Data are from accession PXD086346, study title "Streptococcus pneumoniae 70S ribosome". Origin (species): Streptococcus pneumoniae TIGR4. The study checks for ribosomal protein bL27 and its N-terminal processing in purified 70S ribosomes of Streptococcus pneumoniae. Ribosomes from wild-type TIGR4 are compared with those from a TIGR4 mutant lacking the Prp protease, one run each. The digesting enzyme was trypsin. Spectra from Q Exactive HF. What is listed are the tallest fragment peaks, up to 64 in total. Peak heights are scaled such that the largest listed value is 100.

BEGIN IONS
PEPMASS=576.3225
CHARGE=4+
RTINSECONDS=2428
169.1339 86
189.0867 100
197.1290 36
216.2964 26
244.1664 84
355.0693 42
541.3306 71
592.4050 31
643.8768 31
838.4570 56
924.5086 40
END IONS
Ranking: {"SEPVKPAVAKEEAKPAEPVTPK": "about even"}
Precursor neutral mass: 2301.261 Da
Assigned peaks: internal PV-CO 169.1339, a2 189.0867, internal PV 197.1290, y2 244.1664, y5 541.3306, y8 838.4570